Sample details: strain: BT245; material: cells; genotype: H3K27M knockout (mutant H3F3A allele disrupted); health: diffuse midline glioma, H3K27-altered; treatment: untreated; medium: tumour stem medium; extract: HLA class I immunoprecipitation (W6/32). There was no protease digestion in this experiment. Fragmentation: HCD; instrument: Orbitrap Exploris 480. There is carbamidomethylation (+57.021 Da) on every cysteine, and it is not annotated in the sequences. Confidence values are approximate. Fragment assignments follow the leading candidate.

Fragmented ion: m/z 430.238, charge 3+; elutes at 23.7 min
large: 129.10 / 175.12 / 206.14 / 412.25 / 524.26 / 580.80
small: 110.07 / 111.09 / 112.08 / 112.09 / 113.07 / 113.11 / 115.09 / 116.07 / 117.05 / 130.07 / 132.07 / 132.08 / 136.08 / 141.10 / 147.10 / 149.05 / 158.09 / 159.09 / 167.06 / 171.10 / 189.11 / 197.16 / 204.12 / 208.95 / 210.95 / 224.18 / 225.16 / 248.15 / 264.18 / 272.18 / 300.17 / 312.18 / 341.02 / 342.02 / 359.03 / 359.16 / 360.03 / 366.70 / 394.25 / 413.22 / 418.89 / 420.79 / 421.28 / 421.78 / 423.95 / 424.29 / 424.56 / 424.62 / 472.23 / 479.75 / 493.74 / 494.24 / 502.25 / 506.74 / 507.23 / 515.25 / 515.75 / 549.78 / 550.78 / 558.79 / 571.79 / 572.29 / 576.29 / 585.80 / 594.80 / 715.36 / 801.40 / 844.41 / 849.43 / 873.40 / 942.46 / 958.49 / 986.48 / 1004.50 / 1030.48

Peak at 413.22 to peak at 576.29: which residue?
They sit 163.07 apart, and that matches tyrosine (Y) (residue mass 163.06).

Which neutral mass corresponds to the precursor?
It is 1287.692 Da, since (m/z − 1.00728) × 3 gives that value.

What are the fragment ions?
  175.12 y1 +R
  312.18 y2 +H
  413.22 y3 +T
  576.29 y4 +Y
  366.70 y5++ +R
  524.26 y7++ +WE
  580.80 y8++ +L
  158.09 y1-NH3
  715.36 y5-NH3
  844.41 y6-NH3
  1030.48 y7-NH3
  515.25 y7-H2O++
  515.75 y7-NH3++
  571.79 y8-H2O++
  572.29 y8-NH3++
  224.18 b2-H2O
  225.16 b2-NH3
  424.56 precursor-NH3+++
  472.23 int(WER)
  110.07 H immonium
  112.09 R-NH3 immonium
  136.08 Y immonium
  159.09 W immonium

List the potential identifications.
KLWERYTHR
Posterior probability: 99%
Close rivals: none close